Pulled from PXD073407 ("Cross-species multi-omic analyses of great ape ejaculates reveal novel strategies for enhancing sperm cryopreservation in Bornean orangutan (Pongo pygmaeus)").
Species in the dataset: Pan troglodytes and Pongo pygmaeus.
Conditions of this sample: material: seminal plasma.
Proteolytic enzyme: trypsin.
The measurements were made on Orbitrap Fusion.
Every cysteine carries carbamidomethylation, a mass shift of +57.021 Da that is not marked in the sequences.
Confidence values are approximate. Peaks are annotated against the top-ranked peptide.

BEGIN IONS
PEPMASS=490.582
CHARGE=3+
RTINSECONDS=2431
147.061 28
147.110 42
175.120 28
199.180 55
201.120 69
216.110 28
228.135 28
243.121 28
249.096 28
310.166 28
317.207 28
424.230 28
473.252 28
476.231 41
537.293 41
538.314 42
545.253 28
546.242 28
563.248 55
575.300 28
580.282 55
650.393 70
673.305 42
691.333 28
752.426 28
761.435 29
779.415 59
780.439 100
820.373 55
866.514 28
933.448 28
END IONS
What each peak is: [(147.110, "y1 +K"), (537.293, "y4 +LNY"), (650.393, "y5 +L"), (779.415, "y6 +E"), (249.096, "b2 +(-17.03)-QH"), (476.231, "b5 +LGG"), (563.248, "b6 +S"), (820.373, "b8 +QE"), (933.448, "b9 +L"), (545.253, "b6-H2O"), (546.242, "b6-NH3"), (673.305, "b7-H2O")]
Top candidate: (-17.03)-QHLGGSQELLNYK [99%]
Mods: cyclisation to pyroglutamate on the N-terminus | Elemental formula: C65H100N18O21 | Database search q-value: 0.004 | From protein: Semenogelin-2 (SEMG2, P0C7A5) | Residues: 98-110 | Measured neutral mass: 1468.724 Da